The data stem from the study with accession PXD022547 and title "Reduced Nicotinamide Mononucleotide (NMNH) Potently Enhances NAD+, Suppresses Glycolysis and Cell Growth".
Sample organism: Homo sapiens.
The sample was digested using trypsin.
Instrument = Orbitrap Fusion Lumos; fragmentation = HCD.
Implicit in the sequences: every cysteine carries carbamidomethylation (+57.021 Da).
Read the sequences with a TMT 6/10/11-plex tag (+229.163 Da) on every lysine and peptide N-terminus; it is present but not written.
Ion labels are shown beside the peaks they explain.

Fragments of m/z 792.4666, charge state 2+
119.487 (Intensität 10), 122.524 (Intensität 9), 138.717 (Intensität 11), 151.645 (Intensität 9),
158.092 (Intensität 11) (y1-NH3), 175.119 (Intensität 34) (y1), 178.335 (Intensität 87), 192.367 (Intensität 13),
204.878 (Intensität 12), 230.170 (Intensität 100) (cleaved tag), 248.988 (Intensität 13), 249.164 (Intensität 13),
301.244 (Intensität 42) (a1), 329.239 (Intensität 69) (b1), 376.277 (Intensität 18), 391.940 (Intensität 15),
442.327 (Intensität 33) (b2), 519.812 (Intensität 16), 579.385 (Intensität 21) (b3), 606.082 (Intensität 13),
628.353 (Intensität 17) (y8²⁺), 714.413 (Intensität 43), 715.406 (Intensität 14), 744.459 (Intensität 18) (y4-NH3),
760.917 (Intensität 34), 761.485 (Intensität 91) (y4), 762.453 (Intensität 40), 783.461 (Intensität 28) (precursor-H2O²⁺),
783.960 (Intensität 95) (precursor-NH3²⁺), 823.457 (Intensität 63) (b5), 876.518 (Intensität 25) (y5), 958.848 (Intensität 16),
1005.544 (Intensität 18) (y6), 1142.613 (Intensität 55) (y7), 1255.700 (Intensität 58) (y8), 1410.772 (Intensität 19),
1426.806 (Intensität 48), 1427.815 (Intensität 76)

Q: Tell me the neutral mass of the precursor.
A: Mass (neutral) 1582.919 Da, computed as (m/z − 1.00728) × 2.

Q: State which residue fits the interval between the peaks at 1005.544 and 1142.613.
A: Difference 137.069, in line with histidine (H) (residue mass 137.059).

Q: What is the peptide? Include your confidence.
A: {"VLHEDKQTR": "99%"}

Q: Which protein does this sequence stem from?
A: Tripartite motif-containing protein 29 (TRIM29, Q14134), residues 356 to 364.

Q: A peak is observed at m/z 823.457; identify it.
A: The ion b5 gives the peak at m/z 823.457; it corresponds to the first 5 residues (VLHED), charge 1+.

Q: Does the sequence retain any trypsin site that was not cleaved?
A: Missed sites: 1, after K6.